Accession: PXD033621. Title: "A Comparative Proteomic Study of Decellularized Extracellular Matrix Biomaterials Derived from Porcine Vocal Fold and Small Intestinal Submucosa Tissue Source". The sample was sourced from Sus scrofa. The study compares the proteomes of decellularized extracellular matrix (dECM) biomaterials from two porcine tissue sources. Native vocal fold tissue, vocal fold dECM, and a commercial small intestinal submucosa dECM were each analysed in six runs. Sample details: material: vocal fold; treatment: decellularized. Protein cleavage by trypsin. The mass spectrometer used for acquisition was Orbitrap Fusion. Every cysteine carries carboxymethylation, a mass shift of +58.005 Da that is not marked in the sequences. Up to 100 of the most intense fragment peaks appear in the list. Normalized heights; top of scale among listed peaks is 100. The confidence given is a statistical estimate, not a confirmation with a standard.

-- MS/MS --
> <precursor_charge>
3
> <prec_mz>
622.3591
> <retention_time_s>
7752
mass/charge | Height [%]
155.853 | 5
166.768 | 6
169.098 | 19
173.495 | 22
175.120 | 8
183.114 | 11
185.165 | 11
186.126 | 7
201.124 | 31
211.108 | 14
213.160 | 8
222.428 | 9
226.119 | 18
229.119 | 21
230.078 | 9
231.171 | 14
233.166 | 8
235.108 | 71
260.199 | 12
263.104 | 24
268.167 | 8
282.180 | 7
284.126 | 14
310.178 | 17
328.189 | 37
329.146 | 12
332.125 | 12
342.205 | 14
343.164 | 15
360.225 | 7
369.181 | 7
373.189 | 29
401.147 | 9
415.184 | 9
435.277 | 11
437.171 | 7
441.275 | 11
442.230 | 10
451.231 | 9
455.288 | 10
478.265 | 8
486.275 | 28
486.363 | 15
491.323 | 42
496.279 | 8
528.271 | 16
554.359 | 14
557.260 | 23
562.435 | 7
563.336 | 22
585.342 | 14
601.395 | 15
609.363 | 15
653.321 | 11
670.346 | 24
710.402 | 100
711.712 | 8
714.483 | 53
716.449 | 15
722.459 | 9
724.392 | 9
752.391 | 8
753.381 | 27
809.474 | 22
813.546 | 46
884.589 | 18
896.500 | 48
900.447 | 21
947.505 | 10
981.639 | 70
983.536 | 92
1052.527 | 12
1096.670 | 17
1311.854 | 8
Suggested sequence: EVVLDNVDPAVLDLIIK [very strong]
Precursor error: -0.1 ppm | Bonds covered: 12 of 16 | Measured neutral mass: 1864.055 Da | Stretches of unproven order: E1-V2, D5-N6, I16-K17
Peak identities: 981.639 y9, 714.483 y6, 813.546 y7, 491.323 y9++, 328.189 b3, 201.124 a2, 670.346 b6, 229.119 b2, 884.589 y8, 310.178 b3-H2O, 1096.670 y10, 486.363 y4, 601.395 y5, 343.164 int. LDN, 609.363 int. PAVLDL, 211.108 b2-H2O, 342.205 int. LDL, 284.126 int. DPA, 329.146 int. DNV, 1052.527 b10, 260.199 y2, 653.321 b6-NH3, 441.275 b4, 442.230 int. VLDN, 455.288 int. LDLI, 496.279 int. PAVLD, 752.391 b7-NH3, 268.167 int. PAV
Probable second peptide in the scan: DFSSVFQFLR (2+), giving 175.120 y1, 263.104 b2, 435.277 y3, 437.171 b4, 563.336 y4, 710.402 y5, 809.474 y6, 896.500 y7, 983.536 y8